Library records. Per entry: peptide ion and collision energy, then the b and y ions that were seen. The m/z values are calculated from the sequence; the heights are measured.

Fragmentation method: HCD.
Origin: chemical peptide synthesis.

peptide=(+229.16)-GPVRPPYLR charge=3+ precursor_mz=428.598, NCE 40
175.119 97 y1
274.663 6 y4^2
287.192 97 b1
288.203 17 y2
320.211 31 b4^2
323.190 11 y5^2
368.737 32 b5^2
384.244 14 b2
401.240 1 y6^2
417.263 6 b6^2
450.774 2 y7^2
451.266 14 y3
483.313 37 b3
498.795 12 b7^2
499.301 13 y8^2
548.319 62 y4
639.414 2 b4
645.372 100 y5
996.583 1 b7

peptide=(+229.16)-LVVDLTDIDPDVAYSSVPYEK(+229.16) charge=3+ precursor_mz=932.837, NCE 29
343.254 7 b1
376.276 26 y1
383.221 4 y4^2
442.323 4 b2
505.318 9 y2
541.391 2 b3
656.418 9 b4
668.382 4 y3
765.434 100 y4
769.502 7 b5
864.503 9 y5
870.550 4 b6
951.535 11 y6
985.577 24 b7
1038.567 11 y7
1098.661 20 b8
1201.630 4 y8
1213.688 54 b9
1272.667 7 y9
1425.767 9 b11
1524.836 4 b12
1595.873 4 b13

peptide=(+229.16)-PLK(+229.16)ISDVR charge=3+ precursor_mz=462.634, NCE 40
175.119 31 y1
274.187 100 y2
399.286 11 b3^2
440.307 4 b2
455.828 3 b4^2
476.246 1 y4
499.344 5 b5^2
556.858 31 b6^2
589.330 2 y5

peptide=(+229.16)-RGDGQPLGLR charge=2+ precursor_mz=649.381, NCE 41
175.119 100 y1
288.203 4 y2
345.224 4 y3
372.204 37 b5^2
386.271 17 b1
420.730 30 b6^2
443.293 6 b2
477.272 13 b7^2
505.783 27 b8^2
555.361 16 y5
558.320 38 b3
615.341 14 b4
740.441 69 y7
743.400 27 b5
855.468 5 y8
912.490 22 y9
953.537 6 b7
1010.558 14 b8

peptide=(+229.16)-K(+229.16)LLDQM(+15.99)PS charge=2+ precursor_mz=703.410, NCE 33
203.103 46 y2
350.138 7 y3
464.815 87 b4^2
478.197 3 y4
528.845 75 b5^2
587.428 8 b1
602.362 100 b6^2
650.889 3 b7^2
700.512 5 b2
813.596 6 b3
928.623 17 b4
1056.682 16 b5
1203.717 11 b6

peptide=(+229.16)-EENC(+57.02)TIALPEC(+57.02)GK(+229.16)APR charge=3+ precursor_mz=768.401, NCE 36
175.119 10 y1
272.172 9 y2
343.209 4 y3
359.213 11 b1
379.248 2 y5^2
459.263 17 y6^2
488.255 10 b2
572.311 53 y8^2
602.298 12 b3
628.853 9 y9^2
664.371 9 y10^2
720.913 4 y11^2
757.488 3 y5
762.329 11 b4
771.437 6 y12^2
851.453 3 y13^2
863.377 41 b5
908.474 7 y14^2
917.519 10 y6
972.995 8 y15^2
976.461 22 b6
980.997 4 b13^2
1016.516 3 b14^2
1046.561 9 y7
1047.498 51 b7
1065.042 10 b15^2
1143.614 100 y8
1160.582 20 b8
1256.698 16 y9
1327.735 20 y10
1386.677 2 b10
1440.819 4 y11
1541.867 2 y12